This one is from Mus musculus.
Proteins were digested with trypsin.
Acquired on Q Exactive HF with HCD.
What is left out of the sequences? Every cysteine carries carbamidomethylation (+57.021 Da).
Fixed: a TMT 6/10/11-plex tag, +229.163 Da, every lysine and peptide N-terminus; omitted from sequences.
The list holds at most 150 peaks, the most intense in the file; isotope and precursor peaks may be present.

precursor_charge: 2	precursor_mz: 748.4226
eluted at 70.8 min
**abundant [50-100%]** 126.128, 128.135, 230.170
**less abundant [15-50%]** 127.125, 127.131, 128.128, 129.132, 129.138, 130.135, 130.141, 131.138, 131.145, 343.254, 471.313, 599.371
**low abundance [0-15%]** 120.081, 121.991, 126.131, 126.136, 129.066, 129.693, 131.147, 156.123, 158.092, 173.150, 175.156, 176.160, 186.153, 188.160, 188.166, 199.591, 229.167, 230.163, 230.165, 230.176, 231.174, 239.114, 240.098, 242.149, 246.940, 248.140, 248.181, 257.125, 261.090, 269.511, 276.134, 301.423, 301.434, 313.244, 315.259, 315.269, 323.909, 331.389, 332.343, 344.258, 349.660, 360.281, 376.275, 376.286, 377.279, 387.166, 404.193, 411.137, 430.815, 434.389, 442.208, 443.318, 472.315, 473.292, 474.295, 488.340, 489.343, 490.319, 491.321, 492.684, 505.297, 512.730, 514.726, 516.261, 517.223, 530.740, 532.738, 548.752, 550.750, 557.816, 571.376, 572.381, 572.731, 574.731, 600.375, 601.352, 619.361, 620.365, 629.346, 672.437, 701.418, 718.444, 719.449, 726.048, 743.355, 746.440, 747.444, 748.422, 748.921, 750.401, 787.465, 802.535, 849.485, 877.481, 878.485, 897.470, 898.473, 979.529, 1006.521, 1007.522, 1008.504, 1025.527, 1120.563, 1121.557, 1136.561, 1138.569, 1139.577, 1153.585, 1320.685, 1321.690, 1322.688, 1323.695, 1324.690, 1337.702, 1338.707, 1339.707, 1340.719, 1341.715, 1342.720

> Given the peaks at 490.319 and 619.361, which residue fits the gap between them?
The distance between the peaks is 129.042, which fits the residue mass of glutamate (E), 129.043.

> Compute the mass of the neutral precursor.
1494.831 Da, i.e. (m/z − 1.00728) × 2.

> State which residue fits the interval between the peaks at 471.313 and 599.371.
The spacing comes out at 128.058. That corresponds to glutamine (Q), residue mass 128.059.

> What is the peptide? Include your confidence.
LQQFMENK (confidence 0.99)

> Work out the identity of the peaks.
120.081 is F immonium; 126.128 is reporter; 126.131 is reporter; 126.136 is reporter; 127.125 is reporter; 127.131 is reporter; 128.128 is reporter; 128.135 is reporter; 129.132 is reporter; 129.138 is reporter; 130.135 is reporter; 130.141 is reporter; 131.138 is reporter; 131.145 is reporter; 131.147 is reporter; 230.170 is whole tag; 231.174 is whole tag 13C; 248.140 is internal QF-CO; 257.125 is internal QQ; 261.090 is internal ME; 276.134 is internal QF; 315.259 is a1; 343.254 is b1; 344.258 is b1 13C; 376.275 is y1; 377.279 is y1 13C; 404.193 is internal QQF; 443.318 is a2; 471.313 is b2; 472.315 is b2 13C; 473.292 is y2-NH3; 474.295 is y2-NH3 13C; 490.319 is y2; 491.321 is y2 13C; 571.376 is a3; 572.381 is a3 13C; 599.371 is b3; 600.375 is b3 13C; 601.352 is y3-H2O; 619.361 is y3; 620.365 is y3 13C; 718.444 is a4; 719.449 is a4 13C; 746.440 is b4; 747.444 is b4 13C; 748.422 is prec++; 748.921 is prec++ 13C; 750.401 is y4; 849.485 is a5; 877.481 is b5; 878.485 is b5 13C; 897.470 is y5; 898.473 is y5 13C; 1006.521 is b6; 1007.522 is b6 13C; 1008.504 is y6-NH3; 1025.527 is y6; 1120.563 is b7; 1136.561 is y7-NH3; 1153.585 is y7